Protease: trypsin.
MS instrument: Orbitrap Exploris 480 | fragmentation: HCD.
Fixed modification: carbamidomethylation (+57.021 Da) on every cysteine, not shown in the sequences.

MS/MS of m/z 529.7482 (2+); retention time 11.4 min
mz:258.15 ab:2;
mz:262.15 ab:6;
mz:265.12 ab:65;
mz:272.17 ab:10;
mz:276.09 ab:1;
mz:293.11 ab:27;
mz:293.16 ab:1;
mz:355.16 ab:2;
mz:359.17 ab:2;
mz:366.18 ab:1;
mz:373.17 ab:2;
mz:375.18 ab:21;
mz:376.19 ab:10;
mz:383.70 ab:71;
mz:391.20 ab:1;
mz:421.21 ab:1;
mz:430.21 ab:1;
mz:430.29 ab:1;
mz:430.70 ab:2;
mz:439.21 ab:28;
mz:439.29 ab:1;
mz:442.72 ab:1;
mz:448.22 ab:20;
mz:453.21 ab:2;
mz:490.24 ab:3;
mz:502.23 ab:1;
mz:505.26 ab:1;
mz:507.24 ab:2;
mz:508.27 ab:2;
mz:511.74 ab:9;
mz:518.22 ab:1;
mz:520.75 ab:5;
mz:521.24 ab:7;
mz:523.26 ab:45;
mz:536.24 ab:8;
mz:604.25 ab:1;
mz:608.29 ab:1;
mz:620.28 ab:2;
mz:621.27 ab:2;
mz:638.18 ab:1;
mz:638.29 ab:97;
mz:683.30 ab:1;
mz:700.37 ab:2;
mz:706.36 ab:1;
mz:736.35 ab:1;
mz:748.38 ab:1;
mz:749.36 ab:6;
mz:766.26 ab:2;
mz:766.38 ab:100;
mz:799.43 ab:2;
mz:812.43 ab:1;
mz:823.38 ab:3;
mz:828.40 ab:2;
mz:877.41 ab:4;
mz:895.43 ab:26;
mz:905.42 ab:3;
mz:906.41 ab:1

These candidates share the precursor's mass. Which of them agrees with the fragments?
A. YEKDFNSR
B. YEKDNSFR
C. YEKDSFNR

A, that is, YEKDFNSR. The b and y ion matches total 12 for A, 9 for B and 9 for C.

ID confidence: 99%
Assigned peaks:
262.15  y2
376.19  y3
523.26  y4
638.29  y5
766.38  y6
383.70  y6(2+)
895.43  y7
448.22  y7(2+)
293.11  b2
421.21  b3
536.24  b4
683.30  b5
359.17  y3-17
620.28  y5-18
621.27  y5-17
749.36  y6-17
375.18  y6-17(2+)
877.41  y7-18
439.21  y7-18(2+)
518.22  b4-18
265.12  a2
520.75  precursor-18(2+)
521.24  precursor-17(2+)
258.15  int. EK
355.16  int. EKD-18
373.17  int. EKD
391.20  int. KDF